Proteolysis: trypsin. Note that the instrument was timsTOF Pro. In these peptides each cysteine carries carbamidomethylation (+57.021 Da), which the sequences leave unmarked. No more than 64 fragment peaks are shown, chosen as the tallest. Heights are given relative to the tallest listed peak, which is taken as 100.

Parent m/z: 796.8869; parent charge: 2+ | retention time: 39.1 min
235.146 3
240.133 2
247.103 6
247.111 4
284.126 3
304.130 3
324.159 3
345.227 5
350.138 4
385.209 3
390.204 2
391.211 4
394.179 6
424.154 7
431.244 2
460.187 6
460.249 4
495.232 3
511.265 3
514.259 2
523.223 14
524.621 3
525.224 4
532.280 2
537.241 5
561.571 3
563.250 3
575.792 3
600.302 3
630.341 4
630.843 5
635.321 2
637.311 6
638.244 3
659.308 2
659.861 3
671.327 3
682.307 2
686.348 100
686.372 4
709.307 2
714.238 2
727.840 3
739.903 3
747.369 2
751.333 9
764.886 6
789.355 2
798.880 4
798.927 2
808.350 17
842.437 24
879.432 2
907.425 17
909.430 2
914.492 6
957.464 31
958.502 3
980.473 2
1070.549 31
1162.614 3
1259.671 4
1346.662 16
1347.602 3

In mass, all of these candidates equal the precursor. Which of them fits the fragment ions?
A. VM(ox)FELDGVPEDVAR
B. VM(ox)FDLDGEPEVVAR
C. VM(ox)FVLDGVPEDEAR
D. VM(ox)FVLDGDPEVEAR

A, i.e. VM(ox)FELDGVPEDVAR. In terms of matched b and y ions, the counts are 15 for A, 6 for B, 5 for C and 5 for D.

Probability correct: 0.99
Interpreted peaks: b(2) (247.111), y(3) (345.227), internal LDGV (385.209), internal FEL (390.204), b(3) (394.179), internal M(ox)FE (424.154), y(4) (460.249), b(4) (523.223), internal M(ox)FEL (537.241), y(11)^2+ (600.302), y(6) (686.348), b(6) (751.333), p-CH4SO^2+ (764.886), b(7) (808.350), y(8) (842.437), a(8) (879.432), b(8) (907.425), y(9) (957.464), y(10) (1070.549), y(12) (1346.662), b(12) (1347.602)